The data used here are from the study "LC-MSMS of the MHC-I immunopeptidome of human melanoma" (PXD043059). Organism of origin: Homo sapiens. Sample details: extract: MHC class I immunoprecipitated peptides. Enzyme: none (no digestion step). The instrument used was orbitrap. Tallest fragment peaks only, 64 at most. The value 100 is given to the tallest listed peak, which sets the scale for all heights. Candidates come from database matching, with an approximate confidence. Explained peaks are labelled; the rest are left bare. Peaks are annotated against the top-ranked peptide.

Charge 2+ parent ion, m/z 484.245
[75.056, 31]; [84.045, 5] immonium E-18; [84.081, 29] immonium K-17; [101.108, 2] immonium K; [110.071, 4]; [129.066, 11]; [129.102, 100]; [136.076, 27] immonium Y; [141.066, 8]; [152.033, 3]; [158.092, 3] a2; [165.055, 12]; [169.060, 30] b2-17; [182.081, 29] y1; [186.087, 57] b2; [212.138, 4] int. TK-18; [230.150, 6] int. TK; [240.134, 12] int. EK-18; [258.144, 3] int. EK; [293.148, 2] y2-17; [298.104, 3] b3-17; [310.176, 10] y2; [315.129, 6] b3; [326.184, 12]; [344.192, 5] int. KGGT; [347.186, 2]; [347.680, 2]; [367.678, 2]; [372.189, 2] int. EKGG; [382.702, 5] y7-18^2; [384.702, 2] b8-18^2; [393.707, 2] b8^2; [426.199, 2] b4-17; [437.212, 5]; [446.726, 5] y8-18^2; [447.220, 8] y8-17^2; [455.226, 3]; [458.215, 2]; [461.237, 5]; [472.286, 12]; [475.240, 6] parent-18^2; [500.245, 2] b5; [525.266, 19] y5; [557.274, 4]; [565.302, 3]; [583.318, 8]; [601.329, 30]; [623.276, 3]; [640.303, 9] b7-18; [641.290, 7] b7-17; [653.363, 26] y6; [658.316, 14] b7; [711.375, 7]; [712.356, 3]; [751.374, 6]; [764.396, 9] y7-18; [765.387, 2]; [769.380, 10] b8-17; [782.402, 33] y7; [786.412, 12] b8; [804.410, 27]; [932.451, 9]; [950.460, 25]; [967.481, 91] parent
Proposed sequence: GQEKGGTKY (prob. 0.99)
Modified residues: none | Chemical formula: C41H66N12O15 | Matched intensity: 60% | Bond coverage: 6 of 8 | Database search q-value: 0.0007 | Species: Homo sapiens | Neutral mass: 966.475 Da